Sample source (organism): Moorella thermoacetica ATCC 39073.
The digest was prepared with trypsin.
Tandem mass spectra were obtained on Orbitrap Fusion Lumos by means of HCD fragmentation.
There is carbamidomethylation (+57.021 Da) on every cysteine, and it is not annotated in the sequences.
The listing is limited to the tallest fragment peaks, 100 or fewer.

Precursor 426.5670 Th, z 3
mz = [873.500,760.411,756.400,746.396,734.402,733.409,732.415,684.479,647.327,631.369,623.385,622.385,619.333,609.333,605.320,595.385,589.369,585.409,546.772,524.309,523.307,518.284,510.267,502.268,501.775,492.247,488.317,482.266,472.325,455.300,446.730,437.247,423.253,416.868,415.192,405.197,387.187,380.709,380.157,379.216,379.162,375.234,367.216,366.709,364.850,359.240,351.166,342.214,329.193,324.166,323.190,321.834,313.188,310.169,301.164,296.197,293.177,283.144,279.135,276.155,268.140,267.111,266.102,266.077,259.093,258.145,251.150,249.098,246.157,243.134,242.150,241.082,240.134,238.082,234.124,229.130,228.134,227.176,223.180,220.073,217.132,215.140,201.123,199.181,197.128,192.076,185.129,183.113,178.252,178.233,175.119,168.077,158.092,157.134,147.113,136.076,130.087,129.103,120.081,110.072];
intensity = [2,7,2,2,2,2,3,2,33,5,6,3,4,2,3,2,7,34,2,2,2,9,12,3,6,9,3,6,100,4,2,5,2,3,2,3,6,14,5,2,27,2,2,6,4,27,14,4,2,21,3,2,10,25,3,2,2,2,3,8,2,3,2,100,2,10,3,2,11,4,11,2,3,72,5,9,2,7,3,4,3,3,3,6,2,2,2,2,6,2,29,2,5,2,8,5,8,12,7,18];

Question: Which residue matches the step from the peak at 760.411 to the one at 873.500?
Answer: The match is leucine or isoleucine (L/I): gap 113.089, residue mass 113.084.

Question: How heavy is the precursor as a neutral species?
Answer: That works out to 1276.679 Da: (m/z − 1.00728) × 3.

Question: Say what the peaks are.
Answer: 147.113 y1 +K, 276.155 y2 +E, 405.197 y3 +E, 518.284 y4 +L, 631.369 y5 +L, 268.140 b2 +(pyro)-QR, 510.267 b4 +LE, 647.327 b5 +H, 324.166 b5^2, 760.411 b6 +L, 380.709 b6^2, 873.500 b7 +L, 437.247 b7^2, 501.775 b8^2 +E, 129.103 y1-H2O, 130.087 y1-NH3, 258.145 y2-H2O, 387.187 y3-H2O, 619.333 a5, 732.415 a6, 110.072 immonium H

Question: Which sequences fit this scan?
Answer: (pyro)-QRLEHLLEEK (confidence 99%)

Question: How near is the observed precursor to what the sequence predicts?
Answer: The calculated m/z equals 426.5665; accordingly, the error equals +1.3 ppm.

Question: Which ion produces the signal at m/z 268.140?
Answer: m/z 268.140 is labelled b2, which refers to the first 2 residues (QR), charge 1+.

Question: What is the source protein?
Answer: Glycine--tRNA ligase beta subunit (glyS, Q2RKV5), residues 536 to 545; the same sequence is also encoded elsewhere (other genes: 1).

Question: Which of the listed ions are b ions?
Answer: b2, b4, b5, b6, b7 and b8.